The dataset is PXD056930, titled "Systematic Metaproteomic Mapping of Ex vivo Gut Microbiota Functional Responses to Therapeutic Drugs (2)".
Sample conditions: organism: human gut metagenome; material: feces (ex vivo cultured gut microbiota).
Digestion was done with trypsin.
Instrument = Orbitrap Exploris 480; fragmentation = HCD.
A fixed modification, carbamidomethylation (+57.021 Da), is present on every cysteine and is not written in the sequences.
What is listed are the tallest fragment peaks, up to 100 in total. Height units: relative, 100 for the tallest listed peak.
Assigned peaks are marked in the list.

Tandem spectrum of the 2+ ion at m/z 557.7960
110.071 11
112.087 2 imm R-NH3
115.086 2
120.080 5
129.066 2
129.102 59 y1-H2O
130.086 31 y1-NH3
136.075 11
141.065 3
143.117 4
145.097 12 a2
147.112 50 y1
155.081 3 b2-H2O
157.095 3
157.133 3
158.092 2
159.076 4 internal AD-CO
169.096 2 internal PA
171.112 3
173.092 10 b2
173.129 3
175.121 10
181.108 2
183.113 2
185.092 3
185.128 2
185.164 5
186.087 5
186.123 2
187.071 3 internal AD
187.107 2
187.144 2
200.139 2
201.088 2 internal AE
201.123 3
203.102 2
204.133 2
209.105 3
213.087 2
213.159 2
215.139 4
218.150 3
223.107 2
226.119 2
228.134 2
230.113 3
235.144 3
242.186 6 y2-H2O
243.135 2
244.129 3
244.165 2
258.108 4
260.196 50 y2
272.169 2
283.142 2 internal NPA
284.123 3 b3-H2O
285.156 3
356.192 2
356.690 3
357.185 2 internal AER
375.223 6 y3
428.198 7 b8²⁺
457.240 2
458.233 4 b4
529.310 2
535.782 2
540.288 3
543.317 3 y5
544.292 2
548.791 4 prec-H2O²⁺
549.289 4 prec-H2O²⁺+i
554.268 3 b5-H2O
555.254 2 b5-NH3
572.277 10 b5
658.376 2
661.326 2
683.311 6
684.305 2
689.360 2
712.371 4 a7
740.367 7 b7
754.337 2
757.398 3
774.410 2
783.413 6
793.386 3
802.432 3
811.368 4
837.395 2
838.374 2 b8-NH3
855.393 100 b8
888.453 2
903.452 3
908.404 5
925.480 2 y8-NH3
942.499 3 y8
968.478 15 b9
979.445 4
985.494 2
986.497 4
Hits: {"TAERNPADLK": 0.99}
Modifications: none
Chemical formula: C46H79N15O17
Theoretical neutral mass: 1113.5778 Da
Bonds covered: 6 of 9
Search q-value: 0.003
Specificity: one end was not made by the enzyme
Order taken from the database: T1-A2, E3-R4, P6-A7